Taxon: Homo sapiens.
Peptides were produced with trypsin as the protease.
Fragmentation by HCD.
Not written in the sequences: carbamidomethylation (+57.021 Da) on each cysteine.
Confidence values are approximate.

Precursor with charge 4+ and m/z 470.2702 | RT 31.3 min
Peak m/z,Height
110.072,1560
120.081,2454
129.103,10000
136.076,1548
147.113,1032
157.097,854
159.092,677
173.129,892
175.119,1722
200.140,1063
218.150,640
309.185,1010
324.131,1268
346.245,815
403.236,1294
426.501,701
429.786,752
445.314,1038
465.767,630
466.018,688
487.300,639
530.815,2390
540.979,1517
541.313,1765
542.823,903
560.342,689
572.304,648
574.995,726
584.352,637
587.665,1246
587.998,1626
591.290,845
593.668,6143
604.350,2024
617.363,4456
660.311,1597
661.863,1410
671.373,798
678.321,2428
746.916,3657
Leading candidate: VGTKGLDFSDRIGKTKR
Probability: 99%
Formula: C81H140N26O25
Theoretical neutral mass: 1877.0483 Da
Intensity explained: 58%
From protein: Dynactin subunit 2 (DCTN2, Q13561)
Protein's organism: Homo sapiens
Measured neutral mass: 1877.052 Da
Order taken from the database: G5-L6, R11-K16
Peak assignments: 120.08 is F immonium, 129.10 is a2, 157.10 is b2, 175.12 is y1, 403.24 is y10³⁺, 429.79 is y7²⁺, 465.77 is precursor-H2O⁴⁺, 466.02 is precursor-NH3⁴⁺, 487.30 is y8²⁺, 530.82 is y9²⁺, 540.98 is y14³⁺, 541.31 is y14³⁺ iso1, 593.67 is y16³⁺, 604.35 is y10²⁺, 661.86 is y11²⁺, 671.37 is b7, 746.92 is y13²⁺